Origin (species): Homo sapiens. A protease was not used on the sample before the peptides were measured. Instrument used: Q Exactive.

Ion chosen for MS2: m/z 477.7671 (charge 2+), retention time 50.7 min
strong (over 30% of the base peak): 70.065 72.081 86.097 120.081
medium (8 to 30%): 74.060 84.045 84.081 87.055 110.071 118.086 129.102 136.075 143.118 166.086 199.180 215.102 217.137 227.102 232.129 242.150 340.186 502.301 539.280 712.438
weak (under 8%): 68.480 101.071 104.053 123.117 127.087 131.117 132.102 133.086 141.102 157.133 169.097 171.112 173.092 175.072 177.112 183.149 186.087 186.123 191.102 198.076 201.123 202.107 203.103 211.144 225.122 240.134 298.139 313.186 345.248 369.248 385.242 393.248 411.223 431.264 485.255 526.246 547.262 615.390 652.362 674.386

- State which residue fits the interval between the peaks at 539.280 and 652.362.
  A gap of 113.082 fits leucine or isoleucine (L/I), residue mass 113.084.

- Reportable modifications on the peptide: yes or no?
  No.

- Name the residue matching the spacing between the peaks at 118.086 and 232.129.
  The separation is 114.043, consistent with asparagine (N) at residue mass 114.043.

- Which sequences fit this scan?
  1) LQAPELANV (prob. 99%)

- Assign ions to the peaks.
  118.086 = y1+; 232.129 = y2+; 242.150 = b2+; 313.186 = b3+; 539.280 = b5+; 652.362 = b6+; 215.102 = y2-NH3+; 225.122 = b2-NH3+; 141.102 = int AP-CO; 169.097 = int AP; 186.087 = int AN; 227.102 = int PE; 298.139 = int APE; 340.186 = int PEL; 411.223 = int APEL; 70.065 = immonium P; 72.081 = immonium V; 84.045 = immonium E-H2O; 86.097 = immonium L/I; 87.055 = immonium N; 101.071 = immonium Q

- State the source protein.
  Peroxisome proliferator-activated receptor gamma coactivator-related protein 1 (PPRC1, Q5VV67), residues 1217 to 1225.